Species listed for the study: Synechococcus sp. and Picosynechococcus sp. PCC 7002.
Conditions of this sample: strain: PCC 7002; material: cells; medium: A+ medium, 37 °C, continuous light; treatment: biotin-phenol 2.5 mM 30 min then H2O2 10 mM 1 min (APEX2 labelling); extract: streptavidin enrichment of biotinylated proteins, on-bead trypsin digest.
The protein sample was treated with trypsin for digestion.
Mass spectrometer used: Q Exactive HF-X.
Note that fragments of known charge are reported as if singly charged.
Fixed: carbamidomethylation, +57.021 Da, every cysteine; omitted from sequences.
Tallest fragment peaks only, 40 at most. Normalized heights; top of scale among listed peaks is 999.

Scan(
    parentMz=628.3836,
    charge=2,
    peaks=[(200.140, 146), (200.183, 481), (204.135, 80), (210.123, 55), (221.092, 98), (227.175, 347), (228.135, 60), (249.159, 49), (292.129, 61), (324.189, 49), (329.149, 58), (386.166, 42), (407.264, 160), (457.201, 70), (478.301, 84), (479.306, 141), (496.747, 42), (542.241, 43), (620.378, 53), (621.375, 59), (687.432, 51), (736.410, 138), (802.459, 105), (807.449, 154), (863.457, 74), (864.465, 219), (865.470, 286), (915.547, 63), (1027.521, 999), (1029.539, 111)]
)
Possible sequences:
* QVLLDLLKEGK 0.90
Molecular formula: C57H102N14O17
Calculated mass: 1254.7547 Da
Error: -1.7 ppm
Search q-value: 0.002
Neutral mass: 1254.753 Da
Order not fixed by the main ion series: Q1-V2, L6-E9, G10-K11
Peaks accounted for: 204.135 = y_2 | 687.432 = y_6 | 802.459 = y_7 | 915.547 = y_8 | 228.135 = b_2 | 210.123 = b_2-H2O | 324.189 = b_3-NH3 | 200.140 = a_2